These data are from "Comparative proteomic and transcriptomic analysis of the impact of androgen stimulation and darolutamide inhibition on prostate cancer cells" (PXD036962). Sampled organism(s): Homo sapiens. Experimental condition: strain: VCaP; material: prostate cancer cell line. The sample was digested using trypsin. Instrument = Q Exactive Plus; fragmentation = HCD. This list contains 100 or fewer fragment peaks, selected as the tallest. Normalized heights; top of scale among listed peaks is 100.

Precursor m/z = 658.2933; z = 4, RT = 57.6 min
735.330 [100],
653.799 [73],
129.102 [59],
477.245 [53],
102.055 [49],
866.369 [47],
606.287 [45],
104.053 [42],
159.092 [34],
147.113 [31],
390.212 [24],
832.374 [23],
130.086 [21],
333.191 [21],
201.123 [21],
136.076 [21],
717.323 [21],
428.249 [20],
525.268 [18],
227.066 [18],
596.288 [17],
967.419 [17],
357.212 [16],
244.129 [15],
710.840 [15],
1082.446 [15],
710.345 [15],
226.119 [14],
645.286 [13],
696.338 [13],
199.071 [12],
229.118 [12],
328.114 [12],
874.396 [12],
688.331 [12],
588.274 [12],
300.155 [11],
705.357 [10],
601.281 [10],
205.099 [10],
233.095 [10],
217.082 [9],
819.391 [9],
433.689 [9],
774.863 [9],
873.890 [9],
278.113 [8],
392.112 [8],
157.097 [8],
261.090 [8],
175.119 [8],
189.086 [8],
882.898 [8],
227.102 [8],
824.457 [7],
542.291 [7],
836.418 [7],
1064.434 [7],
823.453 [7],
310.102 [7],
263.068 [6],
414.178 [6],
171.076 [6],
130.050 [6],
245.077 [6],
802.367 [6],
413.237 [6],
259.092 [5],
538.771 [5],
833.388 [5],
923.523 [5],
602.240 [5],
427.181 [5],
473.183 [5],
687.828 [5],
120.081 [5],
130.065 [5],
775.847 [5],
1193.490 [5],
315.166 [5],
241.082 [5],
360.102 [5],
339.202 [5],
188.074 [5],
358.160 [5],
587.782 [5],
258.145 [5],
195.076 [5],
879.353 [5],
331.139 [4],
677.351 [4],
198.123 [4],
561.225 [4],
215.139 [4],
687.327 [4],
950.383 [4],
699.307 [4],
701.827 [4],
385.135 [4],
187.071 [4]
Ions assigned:
147.113 y1 +K
333.191 y2 +W
390.212 y3 +G
477.245 y4 +S
606.287 y5 +E
735.330 y6 +E
866.369 y7 +M
433.689 y7++
967.419 y8 +T
1082.446 y9 +D
244.129 b2 +KD
357.212 b3 +I
428.249 b4 +A
542.291 b5 +N
705.357 b6 +Y
819.391 b7 +N
538.771 b9++ +KE
596.288 b10++ +D
653.799 b11++ +D
710.345 b12++ +I
774.863 b13++ +E
832.374 b14++ +D
882.898 b15++ +T
129.102 y1-H2O
130.086 y1-NH3
588.274 y5-H2O
717.323 y6-H2O
950.383 y8-NH3
1064.434 y9-H2O
226.119 b2-H2O
227.102 b2-NH3
339.202 b3-H2O
525.268 b5-NH3
688.331 b6-NH3
802.367 b7-NH3
645.286 b11-NH3++
701.827 b12-NH3++
873.890 b15-H2O++
189.086 int(DT-CO)
199.071 int(DT-H2O)
201.123 int(DI-CO)
205.099 int(TM-CO)
217.082 int(DT)
227.066 int(ED-H2O)
229.118 int(DI)
233.095 int(TM)
241.082 int(EE-H2O)
245.077 int(ED)
258.145 int(KE)
259.092 int(EE)
261.090 int(ME)
278.113 int(NY)
300.155 int(DIA)
331.139 int(SGW)
358.160 int(DIE)
360.102 int(EDD)
473.183 int(EDDI)
102.055 imm(E)
104.053 imm(M)
136.076 imm(Y)
159.092 imm(W)
874.396 b15-H2O++ isotope
Peptide: KDIANYNKEDDIEDTMEESGWK
Assignment confidence: almost certain, 99%
Could also be: -
PTMs: none | Chemical formula: C111H168N28O44S | Calculated mass: 2629.1490 Da | Precursor error: -1.9 ppm | Intensity explained: 83% | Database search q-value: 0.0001 | Protein: Transmembrane 9 superfamily member 4 (TM9SF4, Q92544) | Measured neutral mass: 2629.144 Da